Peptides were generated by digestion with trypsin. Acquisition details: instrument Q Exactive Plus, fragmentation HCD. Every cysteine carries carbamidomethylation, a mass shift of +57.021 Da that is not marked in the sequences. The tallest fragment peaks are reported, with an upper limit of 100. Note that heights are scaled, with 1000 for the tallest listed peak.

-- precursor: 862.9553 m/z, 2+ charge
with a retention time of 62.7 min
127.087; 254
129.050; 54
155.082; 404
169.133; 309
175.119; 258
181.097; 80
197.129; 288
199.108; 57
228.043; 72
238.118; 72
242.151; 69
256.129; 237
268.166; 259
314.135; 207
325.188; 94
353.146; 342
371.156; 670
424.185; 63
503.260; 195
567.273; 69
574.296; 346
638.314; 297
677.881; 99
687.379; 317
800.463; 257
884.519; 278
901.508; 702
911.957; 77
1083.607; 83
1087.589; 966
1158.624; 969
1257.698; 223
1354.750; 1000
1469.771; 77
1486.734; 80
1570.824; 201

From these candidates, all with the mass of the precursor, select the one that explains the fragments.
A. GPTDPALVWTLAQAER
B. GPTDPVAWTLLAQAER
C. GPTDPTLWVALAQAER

GPTDPVAWTLLAQAER (B). How many b and y ions match? 12 for A, 18 for B and 12 for C.

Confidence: near certain, 99%
Peak labels:
127.087 → a2
155.082 → b2
169.133 → internal PV-CO
175.119 → y1
181.097 → internal PT-H2O
197.129 → internal PV
199.108 → internal PT
238.118 → b3-H2O
256.129 → b3
268.166 → internal PVA
314.135 → internal PTD
353.146 → b4-H2O
371.156 → b4
503.260 → y4
567.273 → b6
574.296 → y5
638.314 → b7
677.881 → y12^2
687.379 → y6
800.463 → y7
901.508 → y8
1087.589 → y9
1158.624 → y10
1257.698 → y11
1354.750 → y12
1469.771 → y13
1570.824 → y14